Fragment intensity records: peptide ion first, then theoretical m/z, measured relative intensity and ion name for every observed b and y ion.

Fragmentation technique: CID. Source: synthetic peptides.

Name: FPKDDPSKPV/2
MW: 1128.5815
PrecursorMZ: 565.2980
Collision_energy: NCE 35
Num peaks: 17
215.139 62 y2
245.128 2 b2
343.234 5 y3
373.223 4 b3
443.237 48 y8^2
458.232 10 b8^2
488.250 8 b4
491.764 19 y9^2
506.759 12 b9^2
527.319 92 y5
603.277 96 b5
642.346 6 y6
700.330 1 b6
757.373 6 y7
787.362 8 b7
885.468 6 y8
915.457 100 b8

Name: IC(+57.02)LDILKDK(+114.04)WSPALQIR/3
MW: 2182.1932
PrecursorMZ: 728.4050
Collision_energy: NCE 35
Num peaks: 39
274.122 19 b2
288.203 2 y2
300.695 1 y5^2
349.221 13 y6^2
387.206 7 b3
392.737 6 y7^2
416.262 5 y3
428.752 4 b7^2
485.777 4 y8^2
486.265 4 b8^2
502.233 17 b4
529.346 10 y4
600.383 10 y5
606.846 9 y9^2
607.334 18 b9^2
615.317 20 b5
664.359 12 y10^2
697.436 100 y6
700.374 54 b10^2
728.401 1 b6
743.890 25 b11^2
784.468 79 y7
792.416 4 b12^2
827.935 4 b13^2
841.491 28 y13^2
856.496 7 b7
884.477 8 b14^2
899.005 52 y14^2
948.506 3 b15^2
955.547 80 y15^2
970.547 23 y8
971.523 16 b8
1005.048 4 b16^2
1035.562 12 y16^2
1212.685 4 y9
1213.661 12 b9
1327.712 3 y10
1399.740 2 b10
1486.772 3 b11

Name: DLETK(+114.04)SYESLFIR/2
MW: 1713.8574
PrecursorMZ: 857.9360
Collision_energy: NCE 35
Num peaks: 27
288.203 13 y2
358.161 4 b3
435.271 42 y3
459.209 8 b4
476.225 1 b7^2
548.355 17 y4
628.835 14 y9^2
635.388 51 y5
679.359 43 y10^2
701.346 19 b5
714.338 2 b11^2
743.880 15 y11^2
764.430 34 y6
770.880 3 b12^2
788.378 10 b6
800.422 53 y12^2
927.493 39 y7
951.442 10 b7
1014.525 100 y8
1080.484 14 b8
1167.516 6 b9
1256.663 20 y9
1280.600 19 b10
1357.711 10 y10
1427.669 12 b11
1486.754 2 y11
1540.753 11 b12

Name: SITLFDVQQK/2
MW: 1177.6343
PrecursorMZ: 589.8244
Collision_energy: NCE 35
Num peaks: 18
201.123 12 b2
275.171 6 y2
302.171 18 b3
382.701 2 y6^2
403.230 17 y3
415.255 14 b4
489.766 59 y8^2
502.298 14 y4
546.308 5 y9^2
562.324 23 b5
617.325 45 y5
677.350 9 b6
764.394 100 y6
776.419 9 b7
877.478 24 y7
904.477 6 b8
978.525 67 y8
1032.536 9 b9

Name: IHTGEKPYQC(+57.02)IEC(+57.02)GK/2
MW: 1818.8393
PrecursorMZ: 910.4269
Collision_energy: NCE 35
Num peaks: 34
352.198 6 b3
364.165 22 y3
409.219 3 b4
493.208 18 y4
529.226 3 y8^2
538.262 21 b5
577.752 2 y9^2
606.292 7 y5
607.785 2 b10^2
641.800 4 y10^2
664.327 1 b11^2
666.357 30 b6
706.321 3 y11^2
728.848 7 b12^2
734.832 6 y12^2
763.410 4 b7
766.322 18 y6
785.355 78 y13^2
808.863 8 b13^2
837.374 15 b14^2
853.885 27 y14^2
894.381 15 y7
926.473 4 b8
1054.532 12 b9
1057.444 4 y8
1154.497 100 y9
1214.562 5 b10
1282.592 20 y10
1327.646 13 b11
1411.634 5 y11
1456.689 22 b12
1468.656 20 y12
1569.704 20 y13
1616.720 2 b13

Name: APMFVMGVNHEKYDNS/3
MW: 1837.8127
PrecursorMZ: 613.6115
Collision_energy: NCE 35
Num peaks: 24
300.138 3 b3
378.164 1 y6^2
447.206 8 b4
498.183 1 y4
503.715 4 y8^2
542.757 1 b10^2
546.274 6 b5
553.249 1 y9^2
581.760 11 y10^2
626.278 2 y5
647.280 16 y11^2
677.315 2 b6
696.814 52 y12^2
734.336 1 b7
752.857 3 b13^2
755.321 3 y6
770.348 76 y13^2
810.371 7 b14^2
833.405 3 b8
835.869 100 y14^2
867.392 3 b15^2
884.395 9 y15^2
892.380 2 y7
1006.422 2 y8

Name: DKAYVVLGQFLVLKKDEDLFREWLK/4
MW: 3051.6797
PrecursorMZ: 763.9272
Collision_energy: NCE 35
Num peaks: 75
244.129 10 b2
260.197 1 y2
315.166 4 b3
366.214 1 y5^2
369.538 2 y8^3
395.229 2 b7^2
412.552 2 y9^3
439.748 1 y6^2
446.276 3 y3
450.894 1 y10^3
478.230 5 b4
487.769 2 b9^2
493.593 1 y11^3
496.290 12 y7^2
525.648 2 b14^3
536.291 3 y12^3
553.803 4 y8^2
561.303 4 b10^2
568.347 1 b15^3
573.986 2 y13^3
575.319 2 y4
577.298 9 b5
606.689 4 b16^3
617.845 7 b11^2
644.703 5 y15^3
649.703 6 b17^3
667.379 4 b12^2
675.838 5 y10^2
676.366 10 b6
688.045 10 b18^3
693.726 7 y16^3
723.921 6 b13^2
725.740 11 b19^3
731.420 13 y5
736.412 14 y17^3
739.886 13 y11^2
755.419 25 y18^3
774.763 4 b20^3
787.969 4 b14^2
789.451 7 b7
793.114 37 y19^3
803.933 9 y12^2
826.137 64 y20^3
846.472 5 b8
852.016 5 b15^2
859.160 56 y21^3
860.475 16 y13^2
869.811 8 b22^3
878.488 5 y6
910.009 24 y14^2
913.514 23 y22^3
931.837 11 b23^3
937.193 100 y23^3
966.551 20 y15^2
969.532 11 b24^3
974.051 7 b17^2
974.531 11 b9
979.892 3 y24^3
991.572 4 y7
1031.565 13 b18^2
1040.085 16 y16^2
1088.107 2 b19^2
1104.115 4 y17^2
1106.599 2 y8
1121.599 2 b10
1132.625 41 y18^2
1189.168 23 y19^2
1234.683 1 b11
1235.642 3 y9
1238.702 15 y20^2
1239.691 6 b21^2
1288.236 3 y21^2
1333.751 2 b12
1350.669 2 y10
1397.252 1 b23^2

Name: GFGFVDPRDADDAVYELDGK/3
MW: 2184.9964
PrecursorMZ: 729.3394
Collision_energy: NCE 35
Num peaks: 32
262.119 5 b3
319.161 2 y3
409.187 9 b4
432.245 4 y4
438.722 1 b8^2
496.235 1 b9^2
508.255 8 b5
531.754 2 b10^2
561.288 5 y5
589.267 1 b11^2
598.278 3 y11^2
623.282 9 b6
646.781 4 b12^2
655.791 2 y12^2
682.299 20 b13^2
720.335 8 b7
724.351 5 y6
782.368 82 y14^2
813.365 6 b15^2
823.420 9 y7
839.881 37 y15^2
876.436 2 b8
877.886 5 b16^2
889.416 69 y16^2
894.457 4 y8
934.429 4 b17^2
962.950 16 y17^2
991.463 100 b9
1009.484 3 y9
1020.453 1 b19^2
1124.511 2 y10
1195.548 1 y11

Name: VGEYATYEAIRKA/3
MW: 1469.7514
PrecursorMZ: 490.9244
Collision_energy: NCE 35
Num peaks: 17
157.097 4 b2
187.629 2 y3^2
286.140 3 b3
344.211 2 y6^2
374.251 1 y3
425.743 3 y7^2
449.203 7 b4
476.267 9 y8^2
511.785 9 y9^2
558.372 4 y5
593.317 25 y10^2
621.288 3 b6
627.312 1 b11^2
657.838 69 y11^2
686.349 79 y12^2
687.415 100 y6
691.359 19 b12^2

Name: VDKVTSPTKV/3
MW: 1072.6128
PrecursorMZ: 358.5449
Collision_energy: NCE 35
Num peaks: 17
215.103 5 b2
222.644 45 y4^2
266.160 10 y5^2
272.160 4 b5^2
315.676 27 b6^2
316.684 2 y6^2
343.198 5 b3
414.727 1 b8^2
430.266 16 y8^2
442.266 2 b4
444.282 52 y4
478.774 7 b9^2
487.779 100 y9^2
531.314 10 y5
543.314 4 b5
630.346 9 b6
632.361 1 y6

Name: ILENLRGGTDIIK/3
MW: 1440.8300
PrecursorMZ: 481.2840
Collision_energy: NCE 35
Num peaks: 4
227.175 6 b2
543.817 5 y10^2
608.338 100 y11^2
664.880 18 y12^2

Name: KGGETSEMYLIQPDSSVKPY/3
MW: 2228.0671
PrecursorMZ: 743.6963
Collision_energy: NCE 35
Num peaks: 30
279.134 29 y2
280.637 4 b6^2
407.229 21 y3
446.724 21 y8^2
492.211 3 b9^2
506.297 3 y4
510.753 8 y9^2
548.753 33 b10^2
567.295 5 y10^2
593.329 4 y5
605.295 36 b11^2
669.324 28 b12^2
680.361 26 y6
689.310 3 b7
717.850 1 b13^2
775.364 14 b14^2
795.388 4 y7
818.880 7 b15^2
820.351 7 b8
862.396 5 b16^2
892.441 100 y8
911.930 41 b17^2
975.977 82 b18^2
983.414 12 b9
1020.500 20 y9
1022.483 3 y18^2
1096.498 30 b10
1133.584 4 y10
1209.582 26 b11
1337.641 22 b12